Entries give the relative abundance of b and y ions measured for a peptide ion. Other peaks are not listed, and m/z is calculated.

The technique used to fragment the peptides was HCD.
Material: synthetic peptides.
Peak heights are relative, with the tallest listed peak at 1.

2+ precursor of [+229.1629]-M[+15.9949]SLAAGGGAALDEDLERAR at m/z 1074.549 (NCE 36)
- 175.119 | 0.410 y1
- 246.156 | 0.210 y2
- 377.206 | 0.150 b1
- 402.257 | 0.280 y3
- 464.238 | 0.120 b2
- 577.322 | 0.110 b3
- 644.384 | 1.000 y5
- 648.359 | 0.160 b4
- 658.334 | 0.040 y12 2+
- 719.396 | 0.120 b5
- 759.411 | 0.250 y6
- 842.934 | 0.180 y17 2+
- 886.450 | 0.160 y18 2+
- 888.453 | 0.740 y7
- 961.497 | 0.080 b9
- 1003.480 | 0.140 y8
- 1260.646 | 0.130 b12
- 1429.703 | 0.100 y14
- 1500.740 | 0.070 y15
- 1504.715 | 0.060 b14
- 1571.777 | 0.070 y16

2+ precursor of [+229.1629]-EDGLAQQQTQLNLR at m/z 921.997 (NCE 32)
- 175.119 | 0.310 y1
- 288.203 | 0.070 y2
- 359.213 | 0.290 b1
- 402.246 | 0.150 y3
- 474.240 | 1.000 b2
- 515.330 | 0.100 y4
- 531.261 | 0.200 b3
- 643.389 | 0.100 y5
- 644.345 | 0.410 b4
- 715.382 | 0.370 b5
- 744.436 | 0.120 y6
- 843.441 | 0.390 b6
- 872.495 | 0.130 y7
- 971.500 | 0.240 b7
- 1000.553 | 0.220 y8
- 1099.558 | 0.170 b8
- 1128.612 | 0.260 y9
- 1199.649 | 0.360 y10
- 1200.606 | 0.190 b9
- 1312.733 | 0.070 y11
- 1328.664 | 0.110 b10
- 1369.755 | 0.820 y12
- 1441.748 | 0.070 b11
- 1484.782 | 0.230 y13
- 1555.791 | 0.070 b12
- 1668.875 | 0.100 b13

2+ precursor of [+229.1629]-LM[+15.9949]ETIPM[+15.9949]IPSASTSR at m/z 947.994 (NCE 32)
- 175.119 | 0.221 y1
- 262.151 | 0.059 y2
- 343.254 | 0.750 b1
- 363.199 | 0.074 y3
- 450.231 | 0.074 y4
- 490.290 | 0.162 b2
- 521.268 | 0.088 y5
- 608.300 | 0.044 y6
- 619.332 | 0.221 b3
- 705.353 | 0.676 y7
- 720.380 | 0.471 b4
- 818.437 | 0.132 y8
- 833.464 | 1.000 b5
- 930.517 | 0.118 b6
- 1062.525 | 0.721 y10
- 1077.552 | 0.088 b7
- 1175.609 | 0.162 y11
- 1190.636 | 0.147 b8
- 1276.657 | 0.177 y12
- 1405.699 | 0.088 y13
- 1552.734 | 0.044 y14

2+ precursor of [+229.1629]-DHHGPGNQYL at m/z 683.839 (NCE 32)
- 132.102 | 0.030 y1
- 295.165 | 0.040 y2
- 345.197 | 0.340 b1
- 387.198 | 0.030 b5 2+
- 415.709 | 0.050 b6 2+
- 423.224 | 0.020 y3
- 472.730 | 0.340 b7 2+
- 482.256 | 0.390 b2
- 536.760 | 1.000 b8 2+
- 537.267 | 0.680 y4
- 618.291 | 0.470 b9 2+
- 619.315 | 0.670 b3
- 676.336 | 0.440 b4
- 691.341 | 0.170 y6
- 748.362 | 0.180 y7
- 773.389 | 0.010 b5
- 830.411 | 0.030 b6
- 885.421 | 0.100 y8
- 944.454 | 0.080 b7
- 1022.480 | 0.050 y9
- 1072.512 | 0.030 b8

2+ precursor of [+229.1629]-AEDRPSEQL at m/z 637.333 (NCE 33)
- 132.102 | 0.040 y1
- 260.160 | 0.130 y2
- 301.207 | 0.190 b1
- 351.193 | 0.310 b4 2+
- 389.203 | 0.020 y3
- 399.719 | 0.020 b5 2+
- 430.250 | 0.350 b2
- 443.235 | 0.080 b6 2+
- 507.756 | 1.000 b7 2+
- 545.277 | 0.840 b3
- 571.786 | 0.900 b8 2+
- 573.288 | 0.270 y5
- 701.378 | 0.170 b4
- 729.389 | 0.500 y6
- 844.416 | 0.180 y7
- 973.458 | 0.080 y8
- 1014.505 | 0.030 b7

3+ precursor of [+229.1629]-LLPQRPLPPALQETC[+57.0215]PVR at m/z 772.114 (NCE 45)
- 175.119 | 0.750 y1
- 274.187 | 0.040 y2
- 343.254 | 0.930 b1
- 371.240 | 0.160 y3
- 381.184 | 0.030 y6 2+
- 419.279 | 0.090 b5 2+
- 456.338 | 1.000 b2
- 467.805 | 0.050 b6 2+
- 524.347 | 0.170 b7 2+
- 531.271 | 0.080 y4
- 537.274 | 0.070 y9 2+
- 572.874 | 0.060 b8 2+
- 621.400 | 0.060 b9 2+
- 632.318 | 0.240 y5
- 634.327 | 0.060 y11 2+
- 656.919 | 0.260 b10 2+
- 681.450 | 0.110 b4
- 713.461 | 0.120 b11 2+
- 761.361 | 0.090 y6
- 777.490 | 0.100 b12 2+
- 842.011 | 0.070 b13 2+
- 889.420 | 0.110 y7
- 930.001 | 0.050 y16 2+
- 986.543 | 0.030 y17 2+
- 1002.504 | 0.100 y8
- 1073.541 | 0.110 y9
- 1170.594 | 0.290 y10
- 1267.646 | 0.360 y11
- 1477.783 | 0.210 y13

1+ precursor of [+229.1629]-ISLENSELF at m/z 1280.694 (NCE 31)
- 343.254 | 0.370 b1
- 430.286 | 0.390 b2
- 543.370 | 0.320 b3
- 672.413 | 0.640 b4
- 786.456 | 0.450 b5
- 873.488 | 0.360 b6
- 1002.531 | 1.000 b7
- 1115.615 | 0.470 b8

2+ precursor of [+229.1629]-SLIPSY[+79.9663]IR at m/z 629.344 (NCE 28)
- 175.119 | 0.290 y1
- 288.203 | 0.040 y2
- 317.202 | 0.160 b1
- 430.286 | 0.340 b2
- 543.370 | 1.000 b3
- 715.317 | 0.870 y5
- 727.455 | 0.030 b5
- 828.402 | 0.180 y6
- 941.486 | 0.110 y7
- 970.485 | 0.070 b6
- 1083.569 | 0.180 b7

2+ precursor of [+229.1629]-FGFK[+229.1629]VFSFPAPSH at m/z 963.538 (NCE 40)
- 156.077 | 1.000 y1
- 243.109 | 0.410 y2
- 340.162 | 0.580 y3
- 377.239 | 0.100 b1
- 411.199 | 0.080 y4
- 434.260 | 0.070 b2
- 508.251 | 0.080 y5
- 581.328 | 0.090 b3
- 592.865 | 0.210 b6 2+
- 636.381 | 0.320 b7 2+
- 655.320 | 0.010 y6
- 709.915 | 0.130 b8 2+
- 758.442 | 0.020 b9 2+
- 793.960 | 0.020 b10 2+
- 938.586 | 0.230 b4
- 1037.655 | 0.120 b5
- 1184.723 | 0.080 b6
- 1271.755 | 0.080 b7
- 1418.824 | 0.030 b8